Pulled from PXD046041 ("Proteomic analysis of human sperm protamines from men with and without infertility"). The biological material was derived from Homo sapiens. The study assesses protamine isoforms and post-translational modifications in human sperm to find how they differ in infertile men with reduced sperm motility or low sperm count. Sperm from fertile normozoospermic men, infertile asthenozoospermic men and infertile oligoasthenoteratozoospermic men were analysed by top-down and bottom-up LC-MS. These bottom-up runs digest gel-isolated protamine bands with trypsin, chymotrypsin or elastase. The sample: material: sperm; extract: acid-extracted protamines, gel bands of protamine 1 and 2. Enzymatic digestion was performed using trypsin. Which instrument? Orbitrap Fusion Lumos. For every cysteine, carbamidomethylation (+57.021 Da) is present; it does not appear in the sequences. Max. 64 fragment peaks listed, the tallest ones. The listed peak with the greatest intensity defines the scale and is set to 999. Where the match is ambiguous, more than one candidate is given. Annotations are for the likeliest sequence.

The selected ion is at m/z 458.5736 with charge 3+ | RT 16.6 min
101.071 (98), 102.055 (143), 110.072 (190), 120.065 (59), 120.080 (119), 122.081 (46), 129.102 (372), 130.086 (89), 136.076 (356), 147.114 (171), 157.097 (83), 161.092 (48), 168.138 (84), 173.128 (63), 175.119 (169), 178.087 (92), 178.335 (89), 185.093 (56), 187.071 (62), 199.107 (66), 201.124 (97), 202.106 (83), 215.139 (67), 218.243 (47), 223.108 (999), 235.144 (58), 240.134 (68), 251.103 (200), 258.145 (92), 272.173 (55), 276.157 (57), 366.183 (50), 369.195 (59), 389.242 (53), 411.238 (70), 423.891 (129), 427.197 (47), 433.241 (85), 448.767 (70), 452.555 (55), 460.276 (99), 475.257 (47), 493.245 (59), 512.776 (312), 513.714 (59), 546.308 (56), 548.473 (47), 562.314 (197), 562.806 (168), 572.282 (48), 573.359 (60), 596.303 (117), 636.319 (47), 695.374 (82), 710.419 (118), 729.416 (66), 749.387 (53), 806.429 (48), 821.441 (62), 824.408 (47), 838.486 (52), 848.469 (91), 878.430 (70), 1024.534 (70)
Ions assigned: 223.108 a2 | 129.102 y1-H2O | 136.076 Imm-Y | 512.776 y9²⁺ | 251.103 b2 | 562.314 y10²⁺ | 110.072 Imm-H | 147.114 y1 | 102.055 Imm-E | 710.419 y6 | 460.276 y4 | 101.071 Imm-Q | 258.145 y2-H2O | 130.086 y1-NH3 | 157.097 int VG | 1024.534 y9 | 187.071 int GE | 821.441 y7-NH3 | 573.359 y5 | 493.245 b9²⁺ | 276.157 y2 | 389.242 y3 | 838.486 y7 | 475.257 y8-H2O²⁺
Possible peptides:
  SYVGEQHLALEK (confidence 99%)
Mods: none
Monoisotopic mass: 1372.6987 Da
Error: +0.2 ppm
Bonds covered: 9 of 11
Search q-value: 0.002
Protein's organism: Homo sapiens
Cleavage: one end was not made by the enzyme